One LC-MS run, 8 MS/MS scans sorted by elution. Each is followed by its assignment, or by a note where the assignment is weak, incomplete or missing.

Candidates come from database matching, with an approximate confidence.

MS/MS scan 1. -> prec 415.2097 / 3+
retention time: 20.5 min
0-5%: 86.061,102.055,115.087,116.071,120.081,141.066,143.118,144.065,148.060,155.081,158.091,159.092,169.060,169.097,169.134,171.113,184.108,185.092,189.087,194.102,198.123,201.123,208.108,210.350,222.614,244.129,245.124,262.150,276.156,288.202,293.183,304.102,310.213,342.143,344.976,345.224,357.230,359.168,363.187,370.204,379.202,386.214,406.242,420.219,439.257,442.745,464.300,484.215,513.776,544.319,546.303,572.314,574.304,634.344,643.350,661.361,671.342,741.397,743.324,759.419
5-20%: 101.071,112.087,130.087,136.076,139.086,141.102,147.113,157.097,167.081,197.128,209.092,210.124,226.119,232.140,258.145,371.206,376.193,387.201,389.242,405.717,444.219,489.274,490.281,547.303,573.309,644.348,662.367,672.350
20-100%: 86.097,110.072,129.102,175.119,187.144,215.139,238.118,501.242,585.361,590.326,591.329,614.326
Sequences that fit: {"DTERPSGIPDR isolated at M+1": 0.30, "none of these": 0.70}
Peaks accounted for:
immonium L/I: 86.097
y1: 175.119
y3: 387.201
y6: 644.348
immonium R-NH3: 112.087
immonium E: 102.055
y1-NH3: 158.091
y9^2: 513.776
b7: 743.324
y7: 741.397
b4-H2O: 484.215
a2: 189.087
y3^2: 194.102

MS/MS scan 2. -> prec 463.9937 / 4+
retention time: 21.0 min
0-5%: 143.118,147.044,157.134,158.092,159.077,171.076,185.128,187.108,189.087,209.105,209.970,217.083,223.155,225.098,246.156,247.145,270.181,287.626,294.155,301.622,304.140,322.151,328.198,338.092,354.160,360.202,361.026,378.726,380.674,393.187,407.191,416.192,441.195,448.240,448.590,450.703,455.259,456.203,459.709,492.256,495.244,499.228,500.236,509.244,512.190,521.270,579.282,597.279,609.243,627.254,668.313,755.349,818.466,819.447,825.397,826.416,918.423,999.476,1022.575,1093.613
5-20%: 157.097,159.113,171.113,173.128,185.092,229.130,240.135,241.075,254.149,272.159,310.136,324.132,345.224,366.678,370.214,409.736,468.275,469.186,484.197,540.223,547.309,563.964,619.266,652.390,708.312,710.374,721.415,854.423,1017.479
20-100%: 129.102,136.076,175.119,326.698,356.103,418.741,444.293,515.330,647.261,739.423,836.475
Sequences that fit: {"YKDCHLASVPSHAVVAR": 0.99}
PTMs: none | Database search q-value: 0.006
Peaks accounted for:
immonium Y: 136.076
y5: 515.330
y8: 836.475
y8^2: 418.741
y4: 444.293
y6^2: 326.698
b5: 647.261
y7: 739.423
DCH internal: 356.103
y1: 175.119
y6: 652.390
y3: 345.224
y11^2: 547.309
SV-CO internal: 159.113
b5^2: 324.132
y7^2: 370.214
KDCH internal: 484.197
a5: 619.266
y2-NH3: 229.130
b9: 1017.479
DCHL internal: 469.186
CH internal: 241.075
y8-H2O^2: 409.736
y9^2: 468.275
LAS-H2O internal: 254.149
PS-CO internal: 157.097
PS internal: 185.092
y7-H2O: 721.415
y16^3: 563.964
LAS internal: 272.159
AV internal: 171.113
HA internal: 209.105
b6^2: 380.674
y8-H2O: 818.466
y15^3: 521.270
y2: 246.156
b8-H2O^2: 450.703
y7^3: 247.145
LA internal: 185.128
b9-H2O^2: 500.236
b8^2: 459.709
y1-NH3: 158.092
b9^2: 509.244
LA-CO internal: 157.134
y10: 1022.575
y11: 1093.613
y13^3: 448.590
PSH-H2O internal: 304.140
b3: 407.191
AV-CO internal: 143.118
PSH internal: 322.151
y3-NH3: 328.198
PSHA internal: 393.187
b9-H2O: 999.476
AS internal: 159.077
y8-NH3: 819.447
SH internal: 225.098
CHL internal: 354.160
b7^2: 416.192
SV internal: 187.108
PSHAV internal: 492.256
AVV internal: 270.181

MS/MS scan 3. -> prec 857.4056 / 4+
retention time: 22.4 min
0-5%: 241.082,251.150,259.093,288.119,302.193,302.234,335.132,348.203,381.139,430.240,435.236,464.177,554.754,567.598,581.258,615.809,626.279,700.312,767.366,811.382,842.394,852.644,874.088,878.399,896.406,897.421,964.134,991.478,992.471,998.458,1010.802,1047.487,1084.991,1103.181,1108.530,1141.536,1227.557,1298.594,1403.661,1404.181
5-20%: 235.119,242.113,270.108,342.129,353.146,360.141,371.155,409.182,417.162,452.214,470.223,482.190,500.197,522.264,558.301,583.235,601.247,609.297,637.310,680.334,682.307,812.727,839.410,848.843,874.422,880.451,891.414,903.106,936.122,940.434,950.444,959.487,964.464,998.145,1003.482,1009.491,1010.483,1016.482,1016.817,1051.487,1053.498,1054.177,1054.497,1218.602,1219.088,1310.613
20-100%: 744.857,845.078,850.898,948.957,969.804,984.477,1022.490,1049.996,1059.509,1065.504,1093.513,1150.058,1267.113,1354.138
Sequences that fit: {"TEEGTTVSSPHISMAPVPDEERDSGKEQGPTR isolated at M+2": 0.99}
PTMs: none | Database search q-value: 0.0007
Peaks accounted for:
y20^2: 1093.513
y17^2: 948.957
y30^3: 1065.504
y29^3: 1022.490
y23^2: 1267.113
y15^2: 850.898
y21^2: 1150.058
y18^2: 984.477
y27^3: 969.804
y23^3: 845.078
y13^2: 744.857
y25^2: 1354.138
y19^2: 1049.996
y25^3: 903.106
b3: 360.141
PH internal: 235.119
y26^3: 936.122
y9: 959.487
y28^3: 1003.482
y12^2: 680.334
y24^2: 1310.613
y5: 558.301
y22^3: 812.727
y24^3 isotope: 874.422
b3-H2O: 342.129
SSPH internal: 409.182
b5-H2O: 500.197
EGT-H2O internal: 270.108
b4: 417.162
b6-H2O: 601.247
y17-NH3^2: 940.434
y16-H2O^2: 891.414
PHISMA internal: 637.310
PHI internal: 348.203
y15^3: 567.598
y11^2: 615.809
y15-NH3^2: 842.394
b7-H2O: 700.312
EE-H2O internal: 241.082
y24^3: 874.088
EE internal: 259.093
prec-NH3^4: 852.644
SPHI internal: 435.236
y26^2: 1403.661
b11-H2O^2: 554.754
y31^3: 1108.530
EGT internal: 288.119
y4: 430.240
y21-NH3^2: 1141.536
y20-NH3^2: 1084.991
HI internal: 251.150

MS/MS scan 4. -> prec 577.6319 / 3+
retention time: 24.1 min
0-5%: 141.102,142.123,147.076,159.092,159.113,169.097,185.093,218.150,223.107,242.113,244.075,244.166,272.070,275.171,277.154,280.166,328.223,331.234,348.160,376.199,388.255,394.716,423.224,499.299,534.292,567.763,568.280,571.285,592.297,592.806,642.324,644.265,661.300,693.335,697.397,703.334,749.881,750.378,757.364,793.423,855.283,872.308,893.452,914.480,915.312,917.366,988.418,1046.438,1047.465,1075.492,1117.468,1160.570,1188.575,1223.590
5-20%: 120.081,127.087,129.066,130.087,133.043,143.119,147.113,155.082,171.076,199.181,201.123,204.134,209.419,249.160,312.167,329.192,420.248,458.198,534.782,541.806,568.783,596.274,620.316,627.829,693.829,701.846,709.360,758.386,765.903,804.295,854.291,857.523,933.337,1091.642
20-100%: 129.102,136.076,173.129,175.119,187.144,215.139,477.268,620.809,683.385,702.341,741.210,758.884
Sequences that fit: {"TIIYGDN[Deamidated]NRPSGIPGR": 0.90, "TIIYGDNN[Deamidated]RPSGIPGR": 0.10}
The site of the modification is ambiguous.
PTMs: deamidation on N7 | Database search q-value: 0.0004
Peaks accounted for for the leading candidate:
a2: 187.144
y14^2: 758.884
y13^2: 702.341
y12^2: 620.809
b2: 215.139
y9^2: 477.268
immonium Y: 136.076
y1: 175.119
y7: 683.385
y10^2: 534.782
IY-CO internal: 249.160
b13^2: 701.846
y3: 329.192
y3-NH3: 312.167
PG-CO internal: 127.087
y8^2: 420.248
PG internal: 155.082
y13-NH3^2: 693.829
b3: 328.223
PSG internal: 242.113
y11^2: 592.297
PS internal: 185.093
IY internal: 277.154
b14^2: 750.378
y12-NH3: 1223.590
y14-H2O^2: 749.881
y5: 499.299
b13-NH3^2: 693.335

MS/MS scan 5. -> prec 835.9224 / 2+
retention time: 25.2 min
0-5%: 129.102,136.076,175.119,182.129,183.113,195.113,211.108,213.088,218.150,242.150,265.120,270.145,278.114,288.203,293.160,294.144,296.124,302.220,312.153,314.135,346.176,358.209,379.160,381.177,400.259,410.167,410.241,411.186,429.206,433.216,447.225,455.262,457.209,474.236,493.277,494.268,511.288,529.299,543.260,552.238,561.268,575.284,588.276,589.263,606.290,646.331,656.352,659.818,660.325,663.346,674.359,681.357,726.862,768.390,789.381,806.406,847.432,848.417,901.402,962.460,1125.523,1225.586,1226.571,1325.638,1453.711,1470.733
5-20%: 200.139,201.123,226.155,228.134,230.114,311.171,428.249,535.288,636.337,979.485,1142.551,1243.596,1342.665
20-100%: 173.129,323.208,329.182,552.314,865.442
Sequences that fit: {"SIQVTYNPSEPPKPN": 0.99}
PTMs: none | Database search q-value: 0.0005 | Specificity: one end was not made by the enzyme
Peaks accounted for:
y5: 552.314
PPK internal: 323.208
b3: 329.182
y8: 865.442
a2: 173.129
y11: 1243.596
b2: 201.123
y2: 230.114
y5-NH3: 535.288
y9: 979.485
PK internal: 226.155
y10: 1142.551
b3-H2O: 311.171
y12: 1342.665
b4: 428.249
QV-CO internal: 200.139
QV internal: 228.134
PSEPPK internal: 636.337
b5-H2O: 511.288
y6-H2O: 663.346
y8-NH3: 848.417
b5: 529.299
y4: 455.262
immonium Y: 136.076
y9-NH3: 962.460
b3-NH3: 312.153
b2-H2O: 183.113
IQ internal: 242.150
y3: 358.209
y11-NH3: 1226.571
TYN internal: 379.160
y6: 681.357
y7: 768.390
PSE internal: 314.135
PSEP internal: 411.186
y8-H2O: 847.432
PSE-H2O internal: 296.124
b7-NH3: 789.381
y12-NH3: 1325.638
YN internal: 278.114
y10-NH3: 1125.523
a4: 400.259
y13-H2O^2: 726.862
b7: 806.406
b4-H2O: 410.241
y2-NH3: 213.088
TY internal: 265.120
y13: 1470.733
PP internal: 195.113
y11-H2O: 1225.586

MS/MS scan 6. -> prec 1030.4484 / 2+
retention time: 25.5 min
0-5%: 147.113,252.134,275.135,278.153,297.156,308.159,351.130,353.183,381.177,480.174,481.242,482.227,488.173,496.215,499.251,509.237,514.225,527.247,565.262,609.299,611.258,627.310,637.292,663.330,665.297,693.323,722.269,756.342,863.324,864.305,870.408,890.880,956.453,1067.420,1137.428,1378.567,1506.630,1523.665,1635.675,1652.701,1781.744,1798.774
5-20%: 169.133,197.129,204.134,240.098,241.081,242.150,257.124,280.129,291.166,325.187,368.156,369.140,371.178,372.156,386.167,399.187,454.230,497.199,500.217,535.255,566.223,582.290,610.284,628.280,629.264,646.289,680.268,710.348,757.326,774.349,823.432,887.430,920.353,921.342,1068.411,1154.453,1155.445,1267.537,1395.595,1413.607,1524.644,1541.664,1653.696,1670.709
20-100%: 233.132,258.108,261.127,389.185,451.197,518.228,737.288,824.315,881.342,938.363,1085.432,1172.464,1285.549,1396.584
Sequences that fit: {"M[Oxidation]LQEQQLSFGGSGNDC[Carbamidomethyl]SGK isolated at M+1": 0.99}
PTMs: oxidation on M1 and carbamidomethylation on C16 | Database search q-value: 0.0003
Peaks accounted for:
y12: 1172.464
y10: 938.363
y11: 1085.432
b3: 389.185
y13: 1285.549
y4: 451.197
a2: 233.132
y9: 881.342
y7: 737.288
b2: 261.127
y8: 824.315
b4: 518.228
y14-NH3: 1396.584
QE internal: 258.108
b3-CH4SO: 325.187
y5: 566.223
QEQ internal: 386.167
y3: 291.166
y15-NH3: 1524.644
b5: 646.289
QEQ-H2O internal: 368.156
y16: 1670.709
b6: 774.349
y14: 1413.607
QE-H2O internal: 240.098
y6: 680.268
b4-CH4SO: 454.230
y2: 204.134
y12-NH3: 1155.445
y12-H2O: 1154.453
y10-NH3: 921.342
QQ internal: 257.124
b7: 887.430
y15: 1541.664
b6-NH3: 757.326
y10-H2O: 920.353
b3-NH3: 372.156
y16-NH3: 1653.696
b2-CH4SO: 197.129
b5-CH4SO: 582.290
b3-H2O: 371.178
b6-CH4SO: 710.348
b4-H2O: 500.217
y14-H2O: 1395.595
LQ internal: 242.150
y13-H2O: 1267.537
y11-NH3: 1068.411
b5-H2O: 628.280
b7-CH4SO: 823.432
b5-NH3: 629.264
QEQQ internal: 514.225
LQEQ internal: 499.251
y11-H2O: 1067.420
y16-H2O: 1652.701
y17-NH3: 1781.744
y17-H2O^2: 890.880
b7-NH3: 870.408
y1: 147.113
y15-H2O: 1523.665
y9-H2O: 863.324
b8-H2O: 956.453
y17: 1798.774

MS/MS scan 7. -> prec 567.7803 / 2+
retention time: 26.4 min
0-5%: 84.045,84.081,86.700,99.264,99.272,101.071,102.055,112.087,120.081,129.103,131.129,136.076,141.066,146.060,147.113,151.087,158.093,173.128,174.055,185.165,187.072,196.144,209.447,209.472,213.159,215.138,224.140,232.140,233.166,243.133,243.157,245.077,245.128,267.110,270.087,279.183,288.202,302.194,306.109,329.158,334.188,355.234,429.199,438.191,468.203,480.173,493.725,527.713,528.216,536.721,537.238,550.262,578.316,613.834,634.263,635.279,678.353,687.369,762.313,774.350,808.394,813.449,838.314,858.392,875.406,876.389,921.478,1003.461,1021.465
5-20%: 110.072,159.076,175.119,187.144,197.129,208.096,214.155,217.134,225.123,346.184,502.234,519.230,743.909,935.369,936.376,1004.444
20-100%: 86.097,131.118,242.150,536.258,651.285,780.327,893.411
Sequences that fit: {"IQLEDW[Trp->Kynurenin]NGR": 0.90}
PTMs: oxidation to kynurenine on W6 | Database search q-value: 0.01
Peaks accounted for:
immonium L/I: 86.097
y7: 893.411
b2: 242.150
y6: 780.327
y4: 536.258
y5: 651.285
b2-NH3: 225.123
y8-H2O^2: 502.234
y8-NH3: 1004.444
a2: 214.155
y4-NH3: 519.230
y1: 175.119
y3: 346.184
LE-CO internal: 215.138
y8: 1021.465
y2: 232.140
y6-H2O: 762.313
immonium E: 102.055
immonium E-H2O: 84.045
y7-NH3: 876.389
immonium Q: 101.071
b3: 355.234
y3-NH3: 329.158
LE internal: 243.133
y7-H2O: 875.406
y1-NH3: 158.093
y8-H2O: 1003.461
DW[Trp->Kynurenin] internal: 306.109
b2-H2O: 224.140
ED internal: 245.077
y5-NH3: 634.263
immonium R-NH3: 112.087

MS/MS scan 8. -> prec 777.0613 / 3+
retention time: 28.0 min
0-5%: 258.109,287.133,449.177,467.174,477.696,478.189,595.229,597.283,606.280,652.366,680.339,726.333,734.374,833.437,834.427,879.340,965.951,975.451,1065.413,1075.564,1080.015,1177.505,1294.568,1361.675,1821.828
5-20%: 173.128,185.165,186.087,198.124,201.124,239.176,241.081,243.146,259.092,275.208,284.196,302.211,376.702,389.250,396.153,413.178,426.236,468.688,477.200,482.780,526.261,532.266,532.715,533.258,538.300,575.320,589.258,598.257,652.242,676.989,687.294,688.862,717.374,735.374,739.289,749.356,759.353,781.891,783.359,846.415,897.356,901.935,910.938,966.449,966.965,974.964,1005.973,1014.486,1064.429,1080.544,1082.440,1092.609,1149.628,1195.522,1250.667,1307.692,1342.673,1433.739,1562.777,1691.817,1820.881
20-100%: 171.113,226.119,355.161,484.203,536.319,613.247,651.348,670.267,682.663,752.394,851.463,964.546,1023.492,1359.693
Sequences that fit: {"AVLPQEEEGS[Dehydrated]GTGQLVTDFNKK": 0.90}
PTMs: dehydration on S10 | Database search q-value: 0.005
Peaks accounted for:
y6: 752.394
y7: 851.463
b2: 171.113
PQ internal: 226.119
y19^2: 1023.492
y13-NH3: 1359.693
y8: 964.546
y4: 536.319
PQE internal: 355.161
y19^3: 682.663
PQEEEG internal: 670.267
y5: 651.348
PQEE internal: 484.203
PQEEE internal: 613.247
y17^2: 910.938
y10: 1149.628
VT-CO internal: 173.128
y14: 1433.739
y12: 1307.692
y3: 389.250
b3: 284.196
y16^2: 846.415
GQ internal: 186.087
y13^2: 688.862
y18-NH3^2: 966.449
y7^2: 426.236
PQ-CO internal: 198.124
y19-H2O^2: 1014.486
y14^2: 717.374
EE-H2O internal: 241.081
y2: 275.208
y17: 1820.881
y15^2: 781.891
y15: 1562.777
NK internal: 243.146
VT internal: 201.124
y17-H2O^2: 901.935
y6-NH3: 735.374
y9-NH3^2: 538.300
y18^2: 974.964
y8^2: 482.780
y9: 1092.609
EE internal: 259.092
y11: 1250.667
y6^2: 376.702
y10^2: 575.320
y16: 1691.817
QE internal: 258.109
y6-H2O: 734.374
TGQ internal: 287.133
y18-H2O^2: 965.951
y7-NH3: 834.427

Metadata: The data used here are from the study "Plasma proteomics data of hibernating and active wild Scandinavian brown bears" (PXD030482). The sample material stems from Ursus arctos arctos. The sample: material: blood plasma (EDTA); extract: 50K MWCO filter permeate. The proteins were cleaved with trypsin. The spectra come from Q Exactive HF, and fragmentation was by HCD.